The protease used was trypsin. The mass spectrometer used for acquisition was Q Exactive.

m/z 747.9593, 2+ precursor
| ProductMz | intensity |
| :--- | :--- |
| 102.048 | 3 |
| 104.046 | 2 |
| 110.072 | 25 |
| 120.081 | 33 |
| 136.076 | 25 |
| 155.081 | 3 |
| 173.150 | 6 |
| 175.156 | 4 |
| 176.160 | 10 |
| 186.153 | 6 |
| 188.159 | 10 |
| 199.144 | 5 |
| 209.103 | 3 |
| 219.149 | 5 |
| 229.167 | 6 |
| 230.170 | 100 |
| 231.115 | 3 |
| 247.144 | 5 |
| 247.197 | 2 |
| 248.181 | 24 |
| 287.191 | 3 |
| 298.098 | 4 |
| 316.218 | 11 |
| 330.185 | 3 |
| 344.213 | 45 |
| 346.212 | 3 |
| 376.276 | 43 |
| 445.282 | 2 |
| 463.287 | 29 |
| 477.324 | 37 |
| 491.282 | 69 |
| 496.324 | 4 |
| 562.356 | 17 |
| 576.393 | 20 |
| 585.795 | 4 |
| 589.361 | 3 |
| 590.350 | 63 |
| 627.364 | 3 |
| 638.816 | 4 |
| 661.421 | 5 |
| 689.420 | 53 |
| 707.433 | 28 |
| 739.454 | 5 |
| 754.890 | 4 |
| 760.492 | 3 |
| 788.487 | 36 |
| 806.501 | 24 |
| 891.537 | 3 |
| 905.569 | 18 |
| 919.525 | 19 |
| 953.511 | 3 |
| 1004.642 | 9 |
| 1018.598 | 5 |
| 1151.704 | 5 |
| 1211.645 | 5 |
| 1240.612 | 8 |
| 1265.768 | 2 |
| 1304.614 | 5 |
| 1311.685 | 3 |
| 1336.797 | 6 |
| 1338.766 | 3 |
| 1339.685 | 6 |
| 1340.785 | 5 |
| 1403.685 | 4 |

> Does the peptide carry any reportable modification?
Reportable modification: yes; a TMT 6/10/11-plex tag on the N-terminus and a TMT 6/10/11-plex tag on K9.

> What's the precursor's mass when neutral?
1493.904 Da, which is the difference m/z − 1.00728 multiplied by 2.

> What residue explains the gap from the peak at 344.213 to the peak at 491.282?
They sit 147.069 apart, and that matches phenylalanine (F) (residue mass 147.068).

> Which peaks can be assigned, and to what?
230.170 cleaved tag | 491.282 b2 | 590.350 b3 | 689.420 b4 | 344.213 b1 | 376.276 y1 | 477.324 y2 | 788.487 b5 | 120.081 F immonium | 463.287 a2 | 707.433 y4 | 806.501 y5 | 576.393 y3 | 919.525 b6 | 905.569 y6 | 562.356 a3 | 316.218 a1 | 1004.642 y7 | 1018.598 b7 | 739.454 precursor-NH3 2+ | 1151.704 y8 | 219.149 int. FV-CO | 661.421 a4 | 199.144 int. VV | 247.144 int. FV | 760.492 a5 | 346.212 int. FVV | 891.537 a6 | 330.185 int. VVM | 231.115 int. VM | 445.282 int. FVVV

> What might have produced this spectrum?
[+229.1629]-NFVVVMVTK[+229.1629]
Confidence: near certain
Runners-up: none close

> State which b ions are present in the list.
b1, b2, b3, b4, b5, b6 and b7.

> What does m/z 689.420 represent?
Ion: b4. m/z: 689.420. Corresponds to the first 4 residues (NFVV), charge 1+.